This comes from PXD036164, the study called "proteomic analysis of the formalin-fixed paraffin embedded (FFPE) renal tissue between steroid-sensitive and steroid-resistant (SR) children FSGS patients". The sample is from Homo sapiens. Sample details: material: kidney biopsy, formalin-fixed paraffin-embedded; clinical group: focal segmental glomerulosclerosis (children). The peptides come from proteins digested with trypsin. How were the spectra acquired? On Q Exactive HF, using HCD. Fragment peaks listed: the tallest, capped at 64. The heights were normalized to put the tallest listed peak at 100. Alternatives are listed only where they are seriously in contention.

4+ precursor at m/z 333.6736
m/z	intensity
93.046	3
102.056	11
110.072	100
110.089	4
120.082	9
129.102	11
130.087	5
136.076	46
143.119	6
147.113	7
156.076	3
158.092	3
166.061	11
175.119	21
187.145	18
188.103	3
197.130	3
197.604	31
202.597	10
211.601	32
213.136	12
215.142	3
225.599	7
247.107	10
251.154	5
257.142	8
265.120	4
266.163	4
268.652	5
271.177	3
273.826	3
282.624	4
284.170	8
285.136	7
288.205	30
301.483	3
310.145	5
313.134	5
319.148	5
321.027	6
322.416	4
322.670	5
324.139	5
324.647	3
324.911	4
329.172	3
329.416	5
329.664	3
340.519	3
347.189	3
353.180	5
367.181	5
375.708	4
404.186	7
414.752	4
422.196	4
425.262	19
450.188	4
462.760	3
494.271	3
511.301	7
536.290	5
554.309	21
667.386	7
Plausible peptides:
1. (fo)-HFHNTLEHLR | low
2. HFHNT(fo)LEHLR | very low
Same sequence; the site is what is uncertain.
Neutral mass: 1330.665 Da
Annotated peaks for the leading candidate: 175.12 [y1], 288.21 [y2], 425.26 [y3], 213.14 [y3++], 554.31 [y4], 667.39 [y5], 340.52 [y8+++], 166.06 [b1], 313.13 [b2], 450.19 [b3], 225.60 [b3++], 282.62 [b4++], 158.09 [y1-NH3], 271.18 [y2-NH3], 536.29 [y4-H2O], 268.65 [y4-H2O++], 324.14 [b5-H2O++], 285.14 [a2], 422.20 [a3], 329.17 [parent-H2O++++], 329.42 [parent-NH3++++], 187.15 [int. TL-CO], 197.13 [int. TL-H2O], 215.14 [int. TL], 251.15 [int. HL], 102.06 [immonium E], 110.07 [immonium H], 120.08 [immonium F], 329.66 [parent-NH3++++ M+1]